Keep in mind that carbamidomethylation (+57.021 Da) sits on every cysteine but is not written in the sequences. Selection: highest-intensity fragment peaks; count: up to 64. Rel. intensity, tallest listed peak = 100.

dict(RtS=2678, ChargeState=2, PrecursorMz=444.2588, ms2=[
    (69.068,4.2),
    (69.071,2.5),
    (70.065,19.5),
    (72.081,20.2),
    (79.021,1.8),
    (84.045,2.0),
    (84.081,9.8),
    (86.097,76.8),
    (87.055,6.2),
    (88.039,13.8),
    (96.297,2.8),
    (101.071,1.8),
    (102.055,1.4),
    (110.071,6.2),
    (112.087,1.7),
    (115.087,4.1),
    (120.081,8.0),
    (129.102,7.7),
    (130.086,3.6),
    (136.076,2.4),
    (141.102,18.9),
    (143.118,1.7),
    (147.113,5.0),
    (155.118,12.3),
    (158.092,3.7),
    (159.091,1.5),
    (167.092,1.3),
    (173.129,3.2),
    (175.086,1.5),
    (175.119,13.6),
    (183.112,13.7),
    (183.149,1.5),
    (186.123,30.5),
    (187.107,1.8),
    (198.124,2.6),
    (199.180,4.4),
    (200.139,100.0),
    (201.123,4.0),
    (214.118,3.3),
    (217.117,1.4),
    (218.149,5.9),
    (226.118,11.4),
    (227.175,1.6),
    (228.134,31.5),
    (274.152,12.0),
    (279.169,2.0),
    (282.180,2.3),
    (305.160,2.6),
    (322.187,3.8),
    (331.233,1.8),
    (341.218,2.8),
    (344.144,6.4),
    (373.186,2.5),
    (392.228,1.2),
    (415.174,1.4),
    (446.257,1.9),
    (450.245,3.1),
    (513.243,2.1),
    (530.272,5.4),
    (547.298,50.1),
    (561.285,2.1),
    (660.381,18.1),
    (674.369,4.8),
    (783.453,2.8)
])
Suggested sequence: NIIPQFR, very strong, 99%
PTMs: none; Formula: C41H66N12O10; Theoretical neutral mass: 886.5025 Da; From protein: Putative oxidoreductase YgfK (ygfK, Q8XD75); Location: 591-597; Neutral mass: 886.503 Da; Residues the ladder does not order: N1-I2
Matched peaks:
70.065,imm(P)
84.045,imm(Q-NH3)
86.097,imm(L/I)
87.055,a1
101.071,imm(Q)
112.087,imm(R-NH3)
120.081,imm(F)
158.092,y1-NH3
175.119,y1
198.124,int PQ-CO
199.180,int II-CO
200.139,a2
226.118,int PQ
227.175,int II
228.134,b2
274.152,y4++
305.160,y2-NH3
322.187,y2
341.218,b3
373.186,int PQF
450.245,y3
530.272,y4-NH3
547.298,y4
660.381,y5

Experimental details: Sample species: Escherichia coli. The protease here was trypsin. Recorded with HCD fragmentation (instrument: Q Exactive).